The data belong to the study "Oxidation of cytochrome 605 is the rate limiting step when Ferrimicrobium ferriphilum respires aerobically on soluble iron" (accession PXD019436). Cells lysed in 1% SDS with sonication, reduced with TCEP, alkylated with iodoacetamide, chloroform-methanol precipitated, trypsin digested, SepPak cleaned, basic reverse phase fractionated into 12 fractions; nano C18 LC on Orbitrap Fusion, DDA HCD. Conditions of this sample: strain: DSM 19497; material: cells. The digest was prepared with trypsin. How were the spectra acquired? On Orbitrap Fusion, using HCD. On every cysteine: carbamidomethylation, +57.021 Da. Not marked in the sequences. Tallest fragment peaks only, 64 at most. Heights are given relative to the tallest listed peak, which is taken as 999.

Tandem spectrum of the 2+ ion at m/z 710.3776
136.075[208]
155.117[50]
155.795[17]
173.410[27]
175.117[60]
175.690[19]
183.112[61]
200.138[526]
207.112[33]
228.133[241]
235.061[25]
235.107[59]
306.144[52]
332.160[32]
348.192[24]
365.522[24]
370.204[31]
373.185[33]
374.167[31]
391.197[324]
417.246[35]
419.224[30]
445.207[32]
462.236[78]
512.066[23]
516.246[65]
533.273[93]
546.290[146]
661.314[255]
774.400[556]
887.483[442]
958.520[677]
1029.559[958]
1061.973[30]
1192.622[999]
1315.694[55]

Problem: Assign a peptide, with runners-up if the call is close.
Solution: NLYAAILDEIER
Match confidence: very strong
Other contenders: none

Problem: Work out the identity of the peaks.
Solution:
m/z 175.117: y1
m/z 417.246: y3
m/z 546.290: y4
m/z 661.314: y5
m/z 774.400: y6
m/z 887.483: y7
m/z 958.520: y8
m/z 1029.559: y9
m/z 1192.622: y10
m/z 228.133: b2
m/z 391.197: b3
m/z 462.236: b4
m/z 533.273: b5
m/z 373.185: b3-H2O
m/z 374.167: b3-NH3
m/z 445.207: b4-NH3
m/z 516.246: b5-NH3
m/z 200.138: a2
m/z 207.112: int YA-CO
m/z 235.107: int YA
m/z 306.144: int YAA
m/z 348.192: int LYA
m/z 136.075: immonium Y

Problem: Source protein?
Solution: All-trans-phytoene synthase (crtB, A0A0D8FX05), residues 246 to 257.

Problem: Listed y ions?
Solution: y1, y3, y4, y5, y6, y7, y8, y9 and y10.

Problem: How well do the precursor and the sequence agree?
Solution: m/z calculated: 710.3775. Resulting error: +0.1 ppm.

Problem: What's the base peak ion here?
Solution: At m/z 1192.622 the ion is y10, which denotes the last 10 residues (YAAILDEIER), charge 1+.